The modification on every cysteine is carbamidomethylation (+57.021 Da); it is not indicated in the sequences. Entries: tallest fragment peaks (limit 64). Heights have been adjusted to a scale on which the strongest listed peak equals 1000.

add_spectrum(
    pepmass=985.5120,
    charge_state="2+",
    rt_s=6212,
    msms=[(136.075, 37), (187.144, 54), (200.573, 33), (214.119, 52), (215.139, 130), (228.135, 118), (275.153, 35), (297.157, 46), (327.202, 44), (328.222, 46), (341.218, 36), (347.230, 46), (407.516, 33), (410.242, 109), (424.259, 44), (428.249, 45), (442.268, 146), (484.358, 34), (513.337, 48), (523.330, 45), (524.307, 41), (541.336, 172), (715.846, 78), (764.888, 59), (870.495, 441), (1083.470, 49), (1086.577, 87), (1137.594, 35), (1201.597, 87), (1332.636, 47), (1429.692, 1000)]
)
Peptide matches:
* TLINVPMDSEPPSEISLK (prob. 99%)
PTMs: none
Elemental formula: C86H144N20O30S
Monoisotopic mass: 1969.0078 Da
Matched intensity: 84%
Cleavages seen: 9 of 17
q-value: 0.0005
Protein match: Coatomer subunit beta (COPB1, P53618)
Observed mass: 1969.009 Da
Peaks accounted for: 187.144 [a2] | 214.119 [internal NV] | 215.139 [b2] | 228.135 [internal IN] | 327.202 [internal INV] | 328.222 [b3] | 341.218 [internal LIN] | 347.230 [y3] | 424.259 [b4-H2O] | 442.268 [b4] | 513.337 [a5] | 523.330 [b5-H2O] | 524.307 [b5-NH3] | 541.336 [b5] | 764.888 [y14++] | 870.495 [y8] | 1086.577 [y10] | 1201.597 [y11] | 1332.636 [y12] | 1429.692 [y13]

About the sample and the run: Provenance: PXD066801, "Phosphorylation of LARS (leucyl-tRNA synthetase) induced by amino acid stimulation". Sample source (organism): Homo sapiens. The study asks which post-translational modifications leucyl-tRNA synthetase (LARS) acquires when cells are stimulated with amino acids, linked to its lysosomal, mTORC1-activating role. FLAG-tagged LARS expressed in HEK293T cells was affinity-purified after 24 h amino acid starvation or after 1 h amino acid restimulation, and the LARS gel band was analysed for phosphorylation. Recorded for this sample: strain: HEK293T; material: cells; genotype: overexpression of FLAG-tagged LARS; extract: anti-FLAG affinity purification, in-gel digest of LARS band. Protease for the digest: trypsin. The spectra were recorded on Orbitrap Eclipse.